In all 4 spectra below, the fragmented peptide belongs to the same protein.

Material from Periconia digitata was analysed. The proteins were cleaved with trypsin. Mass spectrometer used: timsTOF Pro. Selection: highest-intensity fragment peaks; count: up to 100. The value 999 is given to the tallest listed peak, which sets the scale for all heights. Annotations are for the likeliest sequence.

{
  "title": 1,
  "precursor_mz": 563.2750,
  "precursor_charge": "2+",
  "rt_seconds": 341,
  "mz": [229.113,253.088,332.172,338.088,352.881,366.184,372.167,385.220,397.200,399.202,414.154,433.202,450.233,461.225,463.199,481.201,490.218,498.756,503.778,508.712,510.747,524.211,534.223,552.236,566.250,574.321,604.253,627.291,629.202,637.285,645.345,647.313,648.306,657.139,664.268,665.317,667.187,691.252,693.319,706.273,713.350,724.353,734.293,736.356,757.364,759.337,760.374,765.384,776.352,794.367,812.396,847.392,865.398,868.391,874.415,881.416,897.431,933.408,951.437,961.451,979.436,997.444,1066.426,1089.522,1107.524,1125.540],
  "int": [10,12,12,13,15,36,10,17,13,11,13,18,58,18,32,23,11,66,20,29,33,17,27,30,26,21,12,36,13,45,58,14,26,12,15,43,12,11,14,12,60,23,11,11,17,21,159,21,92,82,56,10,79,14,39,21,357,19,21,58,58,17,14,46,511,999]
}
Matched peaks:
* 461.225 = y4
* 574.321 = y5
* 645.345 = y6
* 760.374 = y7
* 897.431 = y8
* 498.756 = y9²⁺
* 229.113 = b2
* 481.201 = b4
* 552.236 = b5
* 665.317 = b6
* 794.367 = b7
* 865.398 = b8
* 433.202 = b8²⁺
* 979.436 = b9
* 490.218 = b9²⁺
* 463.199 = b4-H2O
* 534.223 = b5-H2O
* 647.313 = b6-H2O
* 776.352 = b7-H2O
* 847.392 = b8-H2O
* 1125.540 = p
Candidate: EVHDALEANK 99%

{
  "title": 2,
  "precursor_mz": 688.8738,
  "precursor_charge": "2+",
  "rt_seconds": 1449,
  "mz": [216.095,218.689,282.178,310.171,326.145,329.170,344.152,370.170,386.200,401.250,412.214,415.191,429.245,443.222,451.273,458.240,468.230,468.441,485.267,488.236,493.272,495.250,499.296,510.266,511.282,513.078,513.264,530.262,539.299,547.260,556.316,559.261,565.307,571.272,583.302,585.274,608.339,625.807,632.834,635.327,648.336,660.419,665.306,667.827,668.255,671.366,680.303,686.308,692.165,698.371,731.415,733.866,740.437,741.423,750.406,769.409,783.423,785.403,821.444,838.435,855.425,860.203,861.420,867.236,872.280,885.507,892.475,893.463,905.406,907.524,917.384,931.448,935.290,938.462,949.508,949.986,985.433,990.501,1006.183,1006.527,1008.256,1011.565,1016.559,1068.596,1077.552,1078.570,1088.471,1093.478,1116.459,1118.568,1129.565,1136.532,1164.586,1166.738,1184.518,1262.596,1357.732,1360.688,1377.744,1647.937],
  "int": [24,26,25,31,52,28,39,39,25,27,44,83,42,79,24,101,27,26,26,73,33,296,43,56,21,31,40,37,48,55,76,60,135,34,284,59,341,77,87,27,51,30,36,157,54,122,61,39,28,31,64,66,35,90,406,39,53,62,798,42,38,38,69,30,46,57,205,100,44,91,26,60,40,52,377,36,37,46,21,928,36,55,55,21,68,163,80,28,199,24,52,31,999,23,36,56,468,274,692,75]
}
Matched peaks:
* 310.171 = y2
* 495.250 = y5
* 608.339 = y6
* 750.406 = y8
* 821.444 = y9
* 892.475 = y10
* 949.508 = y11
* 1006.527 = y12
* 1077.552 = y13
* 1164.586 = y14
* 485.267 = b6
* 698.371 = b9
* 769.409 = b10
* 282.178 = b3-H2O
* 216.095 = internal SAG
Candidate: LVSAGGAAAAIGGAYK 99%

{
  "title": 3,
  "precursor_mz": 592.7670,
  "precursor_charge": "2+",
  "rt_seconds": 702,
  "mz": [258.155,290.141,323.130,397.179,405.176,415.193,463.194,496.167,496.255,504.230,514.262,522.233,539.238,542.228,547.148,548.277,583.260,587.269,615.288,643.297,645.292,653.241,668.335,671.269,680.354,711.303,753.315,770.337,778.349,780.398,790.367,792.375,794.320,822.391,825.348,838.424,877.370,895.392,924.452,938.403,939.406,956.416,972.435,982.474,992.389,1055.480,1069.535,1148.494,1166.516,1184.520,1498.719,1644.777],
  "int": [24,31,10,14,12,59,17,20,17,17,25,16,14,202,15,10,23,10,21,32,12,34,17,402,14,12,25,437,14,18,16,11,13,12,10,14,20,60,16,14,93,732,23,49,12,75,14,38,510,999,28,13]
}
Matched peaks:
* 290.141 = y2
* 405.176 = y3
* 542.228 = y4
* 671.269 = y5
* 770.337 = y6
* 956.416 = y7
* 1055.480 = y8
* 415.193 = b3
* 514.262 = b4
* 643.297 = b5
* 895.392 = b7
* 753.315 = y6-NH3
* 938.403 = y7-H2O
* 397.179 = b3-H2O
* 496.255 = b4-H2O
* 877.370 = b7-H2O
* 992.389 = b8-H2O
* 1184.520 = p
Candidate: EVWVEHDDR 99%

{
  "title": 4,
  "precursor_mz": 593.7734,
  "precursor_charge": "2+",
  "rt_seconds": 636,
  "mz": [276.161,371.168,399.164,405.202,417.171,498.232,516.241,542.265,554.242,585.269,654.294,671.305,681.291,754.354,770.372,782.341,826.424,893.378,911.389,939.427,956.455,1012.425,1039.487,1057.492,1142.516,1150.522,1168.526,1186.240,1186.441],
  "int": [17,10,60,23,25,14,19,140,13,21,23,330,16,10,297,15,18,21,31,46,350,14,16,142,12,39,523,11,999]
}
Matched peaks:
* 276.161 = y2
* 405.202 = y3
* 542.265 = y4
* 671.305 = y5
* 770.372 = y6
* 956.455 = y7
* 1057.492 = y8
* 417.171 = b3
* 516.241 = b4
* 782.341 = b6
* 911.389 = b7
* 1012.425 = b8
* 939.427 = y7-NH3
* 1039.487 = y8-H2O
* 399.164 = b3-H2O
* 498.232 = b4-H2O
* 893.378 = b7-H2O
* 585.269 = p-NH3²⁺
Candidate: ETWVEHETR 99%

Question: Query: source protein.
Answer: Uncharacterized protein (PDIGIT_LOCUS10659, A0A9W4UJW8).

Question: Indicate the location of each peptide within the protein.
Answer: LVSAGGAAAAIGGAYK (11-26), EVHDALEANK (69-78), EVWVEHDDR (201-209), ETWVEHETR (220-228).

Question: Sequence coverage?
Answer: Of the 447 residues in the protein, the peptides cover 44, or 10%.